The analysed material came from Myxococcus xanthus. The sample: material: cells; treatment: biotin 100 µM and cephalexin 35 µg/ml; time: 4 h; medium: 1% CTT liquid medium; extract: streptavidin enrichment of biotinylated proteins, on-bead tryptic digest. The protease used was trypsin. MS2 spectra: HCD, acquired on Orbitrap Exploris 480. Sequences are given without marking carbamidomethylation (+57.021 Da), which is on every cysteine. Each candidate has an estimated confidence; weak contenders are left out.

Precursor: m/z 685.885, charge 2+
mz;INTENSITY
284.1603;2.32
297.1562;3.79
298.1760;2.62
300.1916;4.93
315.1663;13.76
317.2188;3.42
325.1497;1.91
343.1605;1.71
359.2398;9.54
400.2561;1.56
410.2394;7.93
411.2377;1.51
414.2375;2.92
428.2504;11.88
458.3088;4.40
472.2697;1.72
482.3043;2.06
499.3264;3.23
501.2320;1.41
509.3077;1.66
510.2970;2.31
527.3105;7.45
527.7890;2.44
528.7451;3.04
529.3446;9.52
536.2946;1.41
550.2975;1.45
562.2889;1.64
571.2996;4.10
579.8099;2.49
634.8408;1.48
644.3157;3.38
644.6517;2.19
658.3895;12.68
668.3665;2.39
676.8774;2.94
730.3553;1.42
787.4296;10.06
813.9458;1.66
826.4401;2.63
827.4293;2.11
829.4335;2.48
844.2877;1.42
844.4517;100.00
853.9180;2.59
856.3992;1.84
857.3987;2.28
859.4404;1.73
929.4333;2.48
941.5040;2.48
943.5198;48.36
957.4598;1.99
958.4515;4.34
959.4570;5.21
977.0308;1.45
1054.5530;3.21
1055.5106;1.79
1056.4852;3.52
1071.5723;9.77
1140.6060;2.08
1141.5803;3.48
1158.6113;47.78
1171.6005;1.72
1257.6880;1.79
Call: LVSQVGEEAVLAR
Conf.: confident, 99%
PTMs: none
Calculated mass: 1369.7565 Da
Share of listed intensity explained: 79%
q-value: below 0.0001
Precursor neutral mass: 1369.755 Da
Identified fragments: 359.24 = y3; 458.31 = y4; 529.34 = y5; 658.39 = y6; 787.43 = y7; 844.45 = y8; 943.52 = y9; 1071.57 = y10; 536.29 = y10++; 1158.61 = y11; 579.81 = y11++; 1257.69 = y12; 300.19 = b3; 428.25 = b4; 826.44 = y8-H2O; 827.43 = y8-NH3; 1054.55 = y10-NH3; 1140.61 = y11-H2O; 1141.58 = y11-NH3; 571.30 = y11-NH3++; 410.24 = b4-H2O; 509.31 = b5-H2O; 510.30 = b5-NH3; 400.26 = a4; 676.88 = parent-H2O++; 297.16 = internal-VSQ-H2O; 315.17 = internal-VSQ; 414.24 = internal-VSQV